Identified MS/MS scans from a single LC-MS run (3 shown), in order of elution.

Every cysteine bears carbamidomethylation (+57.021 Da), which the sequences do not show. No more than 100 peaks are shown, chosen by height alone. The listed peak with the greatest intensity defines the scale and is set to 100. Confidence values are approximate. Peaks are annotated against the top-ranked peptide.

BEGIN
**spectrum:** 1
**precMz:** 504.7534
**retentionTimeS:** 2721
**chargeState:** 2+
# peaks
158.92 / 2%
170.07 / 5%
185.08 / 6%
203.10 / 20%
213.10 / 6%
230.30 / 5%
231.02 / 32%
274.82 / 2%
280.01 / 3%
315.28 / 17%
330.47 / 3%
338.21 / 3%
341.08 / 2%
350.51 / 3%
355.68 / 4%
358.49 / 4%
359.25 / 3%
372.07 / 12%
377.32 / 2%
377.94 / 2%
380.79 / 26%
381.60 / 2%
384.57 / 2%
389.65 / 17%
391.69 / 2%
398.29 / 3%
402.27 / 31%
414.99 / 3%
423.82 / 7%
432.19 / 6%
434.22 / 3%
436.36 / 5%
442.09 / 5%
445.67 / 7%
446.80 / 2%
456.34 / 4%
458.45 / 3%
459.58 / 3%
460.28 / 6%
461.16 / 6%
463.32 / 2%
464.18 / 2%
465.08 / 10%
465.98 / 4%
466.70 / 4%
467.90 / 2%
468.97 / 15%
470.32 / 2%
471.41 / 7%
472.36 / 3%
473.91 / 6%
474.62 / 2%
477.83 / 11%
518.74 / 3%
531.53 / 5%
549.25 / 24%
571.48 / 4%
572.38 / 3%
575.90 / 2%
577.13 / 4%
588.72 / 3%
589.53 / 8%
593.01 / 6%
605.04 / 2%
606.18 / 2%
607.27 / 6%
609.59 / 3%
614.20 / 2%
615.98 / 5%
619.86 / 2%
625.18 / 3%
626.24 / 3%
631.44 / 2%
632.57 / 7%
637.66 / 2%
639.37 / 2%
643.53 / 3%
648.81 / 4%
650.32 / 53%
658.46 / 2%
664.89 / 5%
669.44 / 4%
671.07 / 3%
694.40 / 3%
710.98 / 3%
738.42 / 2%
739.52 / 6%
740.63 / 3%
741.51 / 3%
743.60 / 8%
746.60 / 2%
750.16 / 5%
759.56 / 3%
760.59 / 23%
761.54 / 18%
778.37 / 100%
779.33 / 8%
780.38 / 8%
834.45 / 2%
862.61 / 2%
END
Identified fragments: 778.37 [y7], 650.32 [y6], 231.02 [b2], 402.27 [y4], 380.79 [y7-H2O^2+], 549.25 [y5], 203.10 [a2], 315.28 [y3], 389.65 [y7^2+], 779.33 [y7 13C], 607.27 [b5], 213.10 [b2-H2O], 341.08 [b3-H2O]
Assignment: TEQTFSPAK
Certainty: 0.99
Not ruled out: nothing close
Error: -0.1 ppm; Bonds covered: 5 of 8; Protein: Alpha-adducin (ADD1, A0A3Q1MTX3); Location: 552-560

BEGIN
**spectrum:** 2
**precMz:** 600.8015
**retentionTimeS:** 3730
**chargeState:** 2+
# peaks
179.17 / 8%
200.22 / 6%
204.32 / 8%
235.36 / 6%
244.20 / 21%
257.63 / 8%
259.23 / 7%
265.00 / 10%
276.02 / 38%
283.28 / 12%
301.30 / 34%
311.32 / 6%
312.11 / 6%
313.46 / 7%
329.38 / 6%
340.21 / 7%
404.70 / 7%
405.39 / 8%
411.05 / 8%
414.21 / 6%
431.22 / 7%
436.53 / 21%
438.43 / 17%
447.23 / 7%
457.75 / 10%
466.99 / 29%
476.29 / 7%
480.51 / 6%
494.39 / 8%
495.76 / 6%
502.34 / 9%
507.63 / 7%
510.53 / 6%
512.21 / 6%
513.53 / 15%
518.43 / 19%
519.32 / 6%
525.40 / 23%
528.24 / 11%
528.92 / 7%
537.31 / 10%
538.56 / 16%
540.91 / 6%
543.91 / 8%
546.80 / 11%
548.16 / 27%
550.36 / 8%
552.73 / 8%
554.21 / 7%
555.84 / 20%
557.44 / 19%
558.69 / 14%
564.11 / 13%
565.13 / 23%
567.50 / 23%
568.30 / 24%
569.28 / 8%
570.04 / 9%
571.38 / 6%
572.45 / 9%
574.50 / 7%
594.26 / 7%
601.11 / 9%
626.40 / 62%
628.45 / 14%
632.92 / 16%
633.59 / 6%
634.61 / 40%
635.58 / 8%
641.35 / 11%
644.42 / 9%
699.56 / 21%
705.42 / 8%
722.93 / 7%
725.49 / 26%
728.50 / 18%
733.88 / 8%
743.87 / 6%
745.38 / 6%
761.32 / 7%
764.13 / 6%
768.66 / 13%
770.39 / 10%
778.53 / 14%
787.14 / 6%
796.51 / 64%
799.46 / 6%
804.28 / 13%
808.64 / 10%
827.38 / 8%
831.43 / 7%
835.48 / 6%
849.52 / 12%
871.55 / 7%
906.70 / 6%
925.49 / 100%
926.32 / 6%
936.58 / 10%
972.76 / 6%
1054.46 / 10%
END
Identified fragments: 925.49 [y8], 796.51 [y7], 626.40 [y5], 276.02 [b2], 725.49 [y6], 525.40 [y4], 557.44 [b5-H2O], 438.43 [y3], 778.53 [y7-H2O], 1054.46 [b9], 405.39 [b3], 476.29 [b4], 259.23 [b2-NH3], 745.38 [b7-H2O]
Assignment: FQEAVTSYQK
Certainty: 0.99
Not ruled out: nothing close
Error: +5.2 ppm; Bonds covered: 7 of 9; Protein: Small glutamine-rich tetratricopeptide repeat-containing protein beta (SGTB, E1BN39); Location: 169-178

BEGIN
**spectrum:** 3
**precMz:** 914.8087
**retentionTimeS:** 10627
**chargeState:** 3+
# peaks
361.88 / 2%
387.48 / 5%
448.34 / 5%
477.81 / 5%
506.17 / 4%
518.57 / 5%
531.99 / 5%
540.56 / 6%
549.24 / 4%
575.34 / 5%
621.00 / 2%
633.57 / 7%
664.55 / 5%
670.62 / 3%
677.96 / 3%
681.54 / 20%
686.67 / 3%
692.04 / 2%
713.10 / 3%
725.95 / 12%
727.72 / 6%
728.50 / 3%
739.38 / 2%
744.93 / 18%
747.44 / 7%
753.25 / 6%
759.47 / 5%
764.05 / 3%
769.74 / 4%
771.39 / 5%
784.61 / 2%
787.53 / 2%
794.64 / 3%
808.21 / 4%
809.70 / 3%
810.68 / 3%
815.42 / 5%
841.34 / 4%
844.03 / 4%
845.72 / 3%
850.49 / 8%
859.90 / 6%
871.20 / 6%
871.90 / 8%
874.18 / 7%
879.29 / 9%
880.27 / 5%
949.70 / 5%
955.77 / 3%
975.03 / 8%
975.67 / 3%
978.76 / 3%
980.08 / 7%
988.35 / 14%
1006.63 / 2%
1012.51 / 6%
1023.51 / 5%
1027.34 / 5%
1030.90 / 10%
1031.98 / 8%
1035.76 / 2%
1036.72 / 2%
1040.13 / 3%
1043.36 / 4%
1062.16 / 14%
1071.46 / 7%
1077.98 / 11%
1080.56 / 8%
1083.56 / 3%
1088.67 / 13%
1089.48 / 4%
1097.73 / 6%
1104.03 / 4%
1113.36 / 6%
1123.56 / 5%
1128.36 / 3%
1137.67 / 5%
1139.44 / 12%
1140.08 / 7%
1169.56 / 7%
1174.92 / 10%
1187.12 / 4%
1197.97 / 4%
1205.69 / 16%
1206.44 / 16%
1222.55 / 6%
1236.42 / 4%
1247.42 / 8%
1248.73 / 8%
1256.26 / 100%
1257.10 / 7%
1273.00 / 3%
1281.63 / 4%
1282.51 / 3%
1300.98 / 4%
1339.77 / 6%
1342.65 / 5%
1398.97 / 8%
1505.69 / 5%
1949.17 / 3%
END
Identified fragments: 1256.26 [b22^2+], 681.54 [y6], 1205.69 [b21^2+], 1088.67 [y19-H2O^2+ or a10], 1139.44 [y20-H2O^2+ or y20-NH3^2+], 1247.42 [b22-H2O^2+], 975.03 [b17^2+], 871.90 [y15^2+], 1097.73 [y19^2+], 759.47 [b7], 1505.69 [b13], 448.34 [b4], 1342.65 [b12], 549.24 [b5], 1949.17 [b17]
Assignment: YGQVTPLEIDILYQLSDLYNATGR
Certainty: 0.90
Not ruled out: nothing close
Error: +4.8 ppm; Bonds covered: 10 of 23; Protein: Solute carrier family 25 member 12 (SLC25A12, A0AAA9SCC8); Location: 276-299

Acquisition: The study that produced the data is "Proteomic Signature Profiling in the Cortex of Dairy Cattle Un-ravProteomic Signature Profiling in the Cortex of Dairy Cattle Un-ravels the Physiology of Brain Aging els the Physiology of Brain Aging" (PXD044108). Sample source (organism): Bos taurus. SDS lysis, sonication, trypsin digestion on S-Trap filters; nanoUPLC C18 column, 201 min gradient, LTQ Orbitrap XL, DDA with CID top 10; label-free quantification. Conditions of this sample: material: brain cortex; health: healthy; treatment: adult (7-12 years). Proteins were digested with trypsin. The spectra were recorded with CID fragmentation. Low-resolution MS/MS; allow 0.5 m/z on fragment masses.